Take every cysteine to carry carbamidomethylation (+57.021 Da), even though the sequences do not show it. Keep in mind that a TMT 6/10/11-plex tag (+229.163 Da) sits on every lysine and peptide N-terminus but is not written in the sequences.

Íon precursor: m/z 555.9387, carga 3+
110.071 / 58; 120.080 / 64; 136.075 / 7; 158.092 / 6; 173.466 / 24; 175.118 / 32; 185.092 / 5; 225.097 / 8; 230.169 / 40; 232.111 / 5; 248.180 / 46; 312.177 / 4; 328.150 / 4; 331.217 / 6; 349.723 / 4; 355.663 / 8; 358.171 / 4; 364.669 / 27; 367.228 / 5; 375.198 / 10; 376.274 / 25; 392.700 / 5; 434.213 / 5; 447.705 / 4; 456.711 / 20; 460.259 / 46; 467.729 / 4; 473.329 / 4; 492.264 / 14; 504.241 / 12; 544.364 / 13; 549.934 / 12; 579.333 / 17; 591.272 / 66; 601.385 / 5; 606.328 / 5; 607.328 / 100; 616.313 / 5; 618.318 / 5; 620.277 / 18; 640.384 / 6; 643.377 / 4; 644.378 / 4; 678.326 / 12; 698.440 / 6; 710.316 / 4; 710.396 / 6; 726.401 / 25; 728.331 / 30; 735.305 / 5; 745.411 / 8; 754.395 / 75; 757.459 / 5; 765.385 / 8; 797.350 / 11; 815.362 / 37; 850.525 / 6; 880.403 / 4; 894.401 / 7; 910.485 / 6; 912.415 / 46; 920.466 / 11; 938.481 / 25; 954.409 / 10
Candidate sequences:
  TEFFPSHSEAER | 99%
Elemental formula: C71[13C]4H109N18[15N]O24 | Theoretical neutral mass: 1664.7997 Da | Mass error: -3.3 ppm | Bond coverage: 10 of 11 | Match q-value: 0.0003 | Measured neutral mass: 1664.794 Da | Order taken from the database: A10-E11
Fragment ions: 110.071 = immonium H; 120.080 = immonium F; 158.092 = y1-NH3+; 175.118 = y1+; 185.092 = int. PS; 225.097 = int. SH; 230.169 = intact tag; 331.217 = b1+; 355.663 = y6-H2O++; 358.171 = y3-NH3+; 364.669 = y6++; 375.198 = y3+; 447.705 = y8-H2O++; 456.711 = y8++; 460.259 = b2+; 504.241 = y4+; 549.934 = precursor-H2O+++; 579.333 = a3+; 591.272 = y5+; 607.328 = b3+; 710.316 = y6-H2O+; 726.401 = a4+; 728.331 = y6+; 754.395 = b4+; 797.350 = y7-H2O+; 815.362 = y7+; 894.401 = y8-H2O+; 910.485 = a6+; 912.415 = y8+; 920.466 = b6-H2O+; 938.481 = b6+

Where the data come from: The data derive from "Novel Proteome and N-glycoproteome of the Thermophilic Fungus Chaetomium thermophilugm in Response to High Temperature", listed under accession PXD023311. The origin of the sample is Thermochaetoides thermophila. Sample conditions: strain: CGMCC 3.17990; material: mycelium; medium: CCM medium; time: 3 days growth; temperature: 30, 50 and 55 °C mixed in one TMT set; fraction: 8. The peptides result from digestion with trypsin. How were the spectra acquired? On Q Exactive Plus, using HCD.